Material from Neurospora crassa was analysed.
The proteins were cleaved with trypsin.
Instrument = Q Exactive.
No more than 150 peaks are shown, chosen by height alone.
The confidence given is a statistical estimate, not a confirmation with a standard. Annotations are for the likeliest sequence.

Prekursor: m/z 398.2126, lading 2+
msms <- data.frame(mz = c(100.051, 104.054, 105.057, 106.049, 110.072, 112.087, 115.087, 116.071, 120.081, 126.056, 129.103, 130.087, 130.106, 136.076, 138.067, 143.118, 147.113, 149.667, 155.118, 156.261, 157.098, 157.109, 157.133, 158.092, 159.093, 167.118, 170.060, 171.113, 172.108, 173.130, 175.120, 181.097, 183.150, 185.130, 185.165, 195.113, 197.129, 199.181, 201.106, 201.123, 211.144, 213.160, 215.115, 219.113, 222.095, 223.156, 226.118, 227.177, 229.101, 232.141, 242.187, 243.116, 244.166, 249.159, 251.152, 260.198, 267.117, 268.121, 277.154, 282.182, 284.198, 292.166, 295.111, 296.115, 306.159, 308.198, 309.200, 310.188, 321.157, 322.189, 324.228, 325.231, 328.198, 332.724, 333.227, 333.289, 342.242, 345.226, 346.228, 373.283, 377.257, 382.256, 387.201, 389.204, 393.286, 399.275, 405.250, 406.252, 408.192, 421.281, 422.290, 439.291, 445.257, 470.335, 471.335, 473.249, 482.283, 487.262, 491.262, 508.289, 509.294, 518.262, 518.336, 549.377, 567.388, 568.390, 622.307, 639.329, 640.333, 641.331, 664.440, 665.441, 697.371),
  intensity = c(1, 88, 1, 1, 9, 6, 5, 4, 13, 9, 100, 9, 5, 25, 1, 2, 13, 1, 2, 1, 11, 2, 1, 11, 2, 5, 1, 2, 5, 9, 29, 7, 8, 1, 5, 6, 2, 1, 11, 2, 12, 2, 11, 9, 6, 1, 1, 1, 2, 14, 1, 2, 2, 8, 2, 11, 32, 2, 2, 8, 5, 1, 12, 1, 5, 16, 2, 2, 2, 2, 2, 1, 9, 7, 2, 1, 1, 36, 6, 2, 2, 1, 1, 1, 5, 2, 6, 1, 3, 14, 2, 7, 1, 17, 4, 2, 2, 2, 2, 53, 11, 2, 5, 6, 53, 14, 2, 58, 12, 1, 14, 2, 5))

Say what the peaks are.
{"104.054": "imm. M", "105.057": "imm. M isotope", "112.087": "imm. R-NH3", "129.103": "a2", "130.106": "a2 isotope", "136.076": "imm. Y", "143.118": "int(LG-CO)", "157.098": "b2", "157.109": "y1-H2O", "158.092": "y1-NH3", "171.113": "int(LG)", "175.120": "y1", "215.115": "y2-NH3", "232.141": "y2", "249.159": "int(YL-CO)", "267.117": "int(MY-CO)", "268.121": "int(MY-CO) isotope", "277.154": "int(YL)", "295.111": "int(MY)", "296.115": "int(MY) isotope", "328.198": "y3-NH3", "345.226": "y3", "346.228": "y3 isotope", "389.204": "prec-H2O++", "491.262": "y4-NH3", "508.289": "y4", "509.294": "y4 isotope", "622.307": "y5-NH3", "639.329": "y5", "640.333": "y5 isotope", "641.331": "y5 2nd isotope"}

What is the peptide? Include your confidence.
- GVMYLGR - secure, 99%

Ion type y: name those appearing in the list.
y1, y2, y3, y4 and y5.

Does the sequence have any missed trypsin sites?
It has none.

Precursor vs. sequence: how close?
Error -0.3 ppm vs. calculated m/z 398.2127.